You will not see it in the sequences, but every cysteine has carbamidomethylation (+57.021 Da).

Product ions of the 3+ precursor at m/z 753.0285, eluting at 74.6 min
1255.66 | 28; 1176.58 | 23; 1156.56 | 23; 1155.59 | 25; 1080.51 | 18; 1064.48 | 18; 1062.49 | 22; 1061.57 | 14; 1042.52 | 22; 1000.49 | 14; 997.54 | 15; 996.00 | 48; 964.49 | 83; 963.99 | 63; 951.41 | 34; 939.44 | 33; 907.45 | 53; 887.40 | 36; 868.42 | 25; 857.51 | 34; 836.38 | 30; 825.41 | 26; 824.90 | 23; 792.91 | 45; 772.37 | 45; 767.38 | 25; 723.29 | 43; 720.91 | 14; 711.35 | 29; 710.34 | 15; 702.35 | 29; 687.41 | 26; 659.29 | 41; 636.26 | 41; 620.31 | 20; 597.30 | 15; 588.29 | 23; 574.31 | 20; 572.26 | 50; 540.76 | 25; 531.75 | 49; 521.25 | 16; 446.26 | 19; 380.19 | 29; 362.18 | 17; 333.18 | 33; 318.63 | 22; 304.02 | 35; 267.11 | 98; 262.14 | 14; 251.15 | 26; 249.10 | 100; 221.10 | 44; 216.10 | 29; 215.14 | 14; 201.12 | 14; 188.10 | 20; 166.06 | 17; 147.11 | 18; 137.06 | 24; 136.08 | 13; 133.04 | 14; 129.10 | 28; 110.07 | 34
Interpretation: EHLNDSRVEIIDISPM(ox)GCR
Probability: 0.99
Calculated mass: 2256.0627 Da | Precursor error: +0.4 ppm | Explained intensity: 66% | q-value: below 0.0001 | Source protein: S-ribosylhomocysteine lyase (ygaG, A0AAI8QHG8) | Position in protein: 66-84 | Taxon: Helicobacter cinaedi | Measured neutral mass: 2256.064 Da | Residues whose order the peaks leave open: E1-H2, N4-D5, S6-E9, P15-R19
Matched peaks:
| m/z | ion |
|---|---|
| 636.26 | y5+ |
| 318.63 | y5++ |
| 723.29 | y6+ |
| 836.38 | y7+ |
| 951.41 | y8+ |
| 1064.48 | y9+ |
| 824.90 | y14++ |
| 939.44 | y16++ |
| 996.00 | y17++ |
| 267.11 | b2+ |
| 380.19 | b3+ |
| 1080.51 | b9+ |
| 540.76 | b9++ |
| 597.30 | b10++ |
| 711.35 | b12++ |
| 572.26 | y5-CH4SO+ |
| 659.29 | y6-CH4SO+ |
| 772.37 | y7-CH4SO+ |
| 887.40 | y8-CH4SO+ |
| 1000.49 | y9-CH4SO+ |
| 792.91 | y14-CH4SO++ |
| 907.45 | y16-CH4SO++ |
| 963.99 | y17-CH4SO++ |
| 249.10 | b2-H2O+ |
| 362.18 | b3-H2O+ |
| 1062.49 | b9-H2O+ |
| 531.75 | b9-H2O++ |
| 1176.58 | b10-NH3+ |
| 588.29 | b10-H2O++ |
| 702.35 | b12-H2O++ |
| 201.12 | int(IS) |
| 251.15 | int(HL) |
| 110.07 | Imm-H |
| 133.04 | Imm-C(cam) |
| 964.49 | y17-CH4SO++ isotope |

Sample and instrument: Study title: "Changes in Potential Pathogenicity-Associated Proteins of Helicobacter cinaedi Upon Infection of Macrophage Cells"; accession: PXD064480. Organism: Helicobacter cinaedi CCUG 18818 = ATCC BAA-847. Experimental condition: strain: ATCC BAA-847. Enzyme: trypsin. The instrument was Q Exactive HF.